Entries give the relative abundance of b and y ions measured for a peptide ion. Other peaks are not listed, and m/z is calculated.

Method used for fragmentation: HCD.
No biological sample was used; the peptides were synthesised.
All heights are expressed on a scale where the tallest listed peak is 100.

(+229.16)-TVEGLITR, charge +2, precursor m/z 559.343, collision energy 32
(175.119,55) <y1>, (276.167,4) <y2>,
(331.218,18) <b1>, (430.286,10) <b2>,
(616.350,38) <b4>, (688.399,16) <y6>,
(729.434,100) <b5>, (787.467,32) <y7>,
(842.518,59) <b6>, (943.566,37) <b7>

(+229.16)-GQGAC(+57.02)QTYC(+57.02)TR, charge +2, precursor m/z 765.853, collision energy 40
(175.119,84) <y1>, (276.167,28) <y2>,
(287.192,57) <b1>, (415.250,48) <b2>,
(436.197,21) <y3>, (472.272,52) <b3>,
(543.309,100) <b4>, (599.261,31) <y4>,
(700.308,20) <y5>, (703.339,56) <b5>,
(828.367,19) <y6>, (831.398,61) <b6>,
(932.446,67) <b7>, (988.398,27) <y7>,
(1059.435,13) <y8>, (1095.509,26) <b8>,
(1116.456,41) <y9>, (1244.515,15) <y10>,
(1255.540,10) <b9>

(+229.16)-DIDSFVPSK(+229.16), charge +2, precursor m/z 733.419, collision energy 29
(345.197,18) <b1>, (376.276,8) <y1>,
(458.281,11) <b2>, (463.308,3) <y2>,
(560.361,100) <y3>, (573.308,56) <b3>,
(659.429,17) <y4>, (660.340,10) <b4>,
(806.497,8) <y5>, (807.409,27) <b5>,
(893.529,45) <y6>, (906.477,61) <b6>,
(1008.556,11) <y7>, (1090.562,3) <b8>,
(1121.640,8) <y8>

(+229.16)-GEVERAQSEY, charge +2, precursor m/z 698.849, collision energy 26
(182.081,8) <y1>, (287.192,5) <b1>,
(398.156,6) <y3>, (400.727,14) <b5²⁺>,
(416.234,19) <b2>, (436.245,8) <b6²⁺>,
(500.275,15) <b7²⁺>, (515.303,11) <b3>,
(543.791,9) <b8²⁺>, (608.312,100) <b9²⁺>,
(644.345,26) <b4>, (753.353,22) <y6>,
(800.446,4) <b5>, (882.395,4) <y7>,
(981.464,15) <y8>, (999.542,5) <b7>,
(1110.506,5) <y9>

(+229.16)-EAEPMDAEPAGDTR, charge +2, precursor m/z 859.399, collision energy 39
(175.119,14) <y1>, (276.167,100) <y2>,
(359.213,27) <b1>, (391.194,2) <y3>,
(430.250,21) <b2>, (448.215,1) <y4>,
(559.292,43) <b3>, (616.305,28) <y6>,
(656.345,4) <b4>, (745.348,2) <y7>,
(787.386,3) <b5>, (816.385,29) <y8>,
(902.413,22) <b6>, (931.412,3) <y9>,
(973.450,6) <b7>, (1062.452,1) <y10>,
(1102.492,11) <b8>, (1159.505,15) <y11>,
(1288.547,2) <y12>, (1359.584,4) <y13>,
(1442.631,4) <b12>

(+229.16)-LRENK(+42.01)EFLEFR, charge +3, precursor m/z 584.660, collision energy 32
(175.119,20) <y1>, (250.181,3) <b2²⁺>,
(314.703,4) <b3²⁺>, (322.187,100) <y2>,
(343.254,2) <b1>, (371.724,4) <b4²⁺>,
(451.230,7) <y3>, (456.777,4) <b5²⁺>,
(521.298,24) <b6²⁺>, (564.314,10) <y4>,
(594.832,39) <b7²⁺>, (651.374,29) <b8²⁺>,
(711.382,16) <y5>, (715.896,92) <b9²⁺>,
(742.441,10) <b4>, (789.430,7) <b10²⁺>,
(840.425,6) <y6>, (1010.531,1) <y7>,
(1041.589,1) <b6>, (1124.573,1) <y8>,
(1188.657,1) <b7>

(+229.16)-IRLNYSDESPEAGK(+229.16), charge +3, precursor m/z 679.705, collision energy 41
(250.181,7) <b2²⁺>, (343.254,7) <b1>,
(363.745,6) <b4²⁺>, (365.718,6) <y5²⁺>,
(376.276,20) <y1>, (433.297,50) <y2>,
(445.276,2) <b5²⁺>, (488.793,9) <b6²⁺>,
(499.355,5) <b2>, (504.334,71) <y3>,
(546.306,100) <b7²⁺>, (610.827,22) <b8²⁺>,
(612.439,2) <b3>, (633.377,38) <y4>,
(654.343,12) <b9²⁺>, (702.870,2) <b10²⁺>,
(726.482,3) <b4>, (730.430,39) <y5>,
(767.391,4) <b11²⁺>, (817.462,8) <y6>,
(946.504,4) <y7>, (976.578,3) <b6>,
(1061.531,2) <y8>, (1091.605,37) <b7>,
(1220.647,7) <b8>, (1307.679,5) <b9>,
(1533.775,2) <b11>

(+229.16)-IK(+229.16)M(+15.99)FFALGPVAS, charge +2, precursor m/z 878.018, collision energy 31
(177.087,2) <y2>, (343.254,4) <b1>,
(373.208,22) <y4>, (430.230,15) <y5>,
(543.314,5) <y6>, (606.864,51) <b6²⁺>,
(614.351,2) <y7>, (663.406,63) <b7²⁺>,
(691.917,100) <b8²⁺>, (700.512,3) <b2>,
(740.444,11) <b9²⁺>, (789.978,69) <b10²⁺>,
(825.496,38) <b11²⁺>, (847.548,1) <b3>,
(994.616,2) <b4>, (1141.684,5) <b5>,
(1212.722,12) <b6>, (1325.806,12) <b7>,
(1382.827,12) <b8>

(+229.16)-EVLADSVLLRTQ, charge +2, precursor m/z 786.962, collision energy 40
(147.076,15) <y1>, (248.124,14) <y2>,
(359.213,74) <b1>, (404.225,8) <y3>,
(458.281,48) <b2>, (517.309,6) <y4>,
(571.365,33) <b3>, (630.393,8) <y5>,
(642.402,18) <b4>, (663.403,10) <b10²⁺>,
(757.429,59) <b5>, (816.494,100) <y7>,
(844.461,48) <b6>, (931.521,10) <y8>,
(943.530,31) <b7>, (1002.558,14) <y9>,
(1056.614,14) <b8>, (1115.642,15) <y10>,
(1214.710,19) <y11>

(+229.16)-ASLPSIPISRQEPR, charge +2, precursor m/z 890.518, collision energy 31
(175.119,11) <y1>, (272.172,100) <y2>,
(301.207,10) <b1>, (388.239,20) <b2>,
(501.323,34) <b3>, (529.273,5) <y4>,
(640.359,10) <y11²⁺>, (685.408,11) <b5>,
(696.902,5) <y12²⁺>, (740.418,4) <y13²⁺>,
(754.935,12) <b12²⁺>, (798.492,14) <b6>,
(803.462,8) <b13²⁺>, (982.543,14) <y8>,
(1095.627,6) <y9>, (1251.762,5) <b10>,
(1279.712,26) <y11>, (1479.828,5) <y13>,
(1508.863,55) <b12>, (1605.916,3) <b13>

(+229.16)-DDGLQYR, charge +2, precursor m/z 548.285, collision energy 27
(175.119,63) <y1>, (338.182,6) <y2>,
(345.197,34) <b1>, (460.224,100) <b2>,
(517.246,12) <b3>, (630.330,32) <b4>,
(636.346,98) <y5>, (751.373,23) <y6>,
(758.388,48) <b5>, (921.452,28) <b6>

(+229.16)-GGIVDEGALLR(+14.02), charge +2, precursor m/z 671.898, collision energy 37
(189.135,23) <y1>, (287.192,3) <b1>,
(302.219,2) <y2>, (344.213,3) <b2>,
(457.297,4) <b3>, (543.361,4) <y5>,
(556.366,2) <b4>, (671.393,8) <b5>,
(672.404,100) <y6>, (787.431,1) <y7>,
(800.435,2) <b6>, (857.457,3) <b7>,
(886.499,2) <y8>, (928.494,8) <b8>,
(1041.578,4) <b9>, (1154.662,2) <b10>